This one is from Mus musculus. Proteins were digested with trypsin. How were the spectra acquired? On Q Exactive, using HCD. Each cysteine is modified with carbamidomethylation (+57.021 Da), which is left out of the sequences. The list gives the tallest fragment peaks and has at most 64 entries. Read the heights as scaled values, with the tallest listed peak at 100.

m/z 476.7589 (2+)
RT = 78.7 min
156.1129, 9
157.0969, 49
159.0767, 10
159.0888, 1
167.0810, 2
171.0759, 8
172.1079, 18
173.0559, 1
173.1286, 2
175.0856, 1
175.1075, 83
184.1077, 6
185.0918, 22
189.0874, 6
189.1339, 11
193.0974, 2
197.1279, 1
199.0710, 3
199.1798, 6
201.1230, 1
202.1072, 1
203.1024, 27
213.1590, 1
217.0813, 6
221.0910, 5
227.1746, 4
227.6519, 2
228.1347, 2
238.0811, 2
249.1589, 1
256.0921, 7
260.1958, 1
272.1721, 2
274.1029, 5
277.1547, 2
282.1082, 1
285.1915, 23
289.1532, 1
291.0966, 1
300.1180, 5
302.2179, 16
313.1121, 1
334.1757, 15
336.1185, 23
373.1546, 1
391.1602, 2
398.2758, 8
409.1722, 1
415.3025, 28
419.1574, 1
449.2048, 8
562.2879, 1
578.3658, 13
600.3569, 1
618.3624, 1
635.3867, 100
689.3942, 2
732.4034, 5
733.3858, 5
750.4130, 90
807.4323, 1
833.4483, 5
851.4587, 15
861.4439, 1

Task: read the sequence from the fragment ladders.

Charge 2+ and m/z 476.7589 put the neutral mass of the precursor at 951.503 Da.

y ions read from the C-terminal end; the starting point is water plus a proton (19.018):
y(n) 189.1339: +170.1161 = a gap consistent with A + V, or G + L/I
y(n) 302.2179: +113.0840 = L/I
y(n) 415.3025: +113.0846 = L/I
y(n) 578.3658: +163.0633 = Y
y(n) 635.3867: +57.0209 = G
y(n) 750.4130: +115.0263 = D
y(n) 851.4587: +101.0457 = T
How far from the last y ion to MH+? 101.05 = T

The steps fix TTDGYLL{170.1161}, where a mass stands for residues that they leave open. Leu and Ile weigh the same, so both are written L.

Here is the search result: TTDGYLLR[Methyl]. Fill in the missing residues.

170.1161 = R[Methyl] (calculated 170.117)
Whole peptide: calculated 951.503 Da, measured 951.503.

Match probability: 0.90
Peak identities: {"y1-17": 172.1079, "int(DG)": 173.0559, "a2": 175.1075, "b2-18": 185.0918, "int(TD-28)": 189.0874, "y1": 189.1339, "int(GY-28)": 193.0974, "int(TD-18)": 199.0710, "int(LL-28)": 199.1798, "b2": 203.1024, "int(TD)": 217.0813, "int(GY)": 221.0910, "int(LL)": 227.1746, "int(YL-28)": 249.1589, "int(TDG-18)": 256.0921, "int(TDG)": 274.1029, "int(YL)": 277.1547, "y2-17": 285.1915, "b3-18": 300.1180, "y2": 302.2179, "int(GYL)": 334.1757, "int(DGY)": 336.1185, "y3-17": 398.2758, "y3": 415.3025, "int(DGYL)": 449.2048, "y4": 578.3658, "y5-17": 618.3624, "y5": 635.3867, "y6-18": 732.4034, "y6-17": 733.3858, "y6": 750.4130, "y7-18": 833.4483, "y7": 851.4587}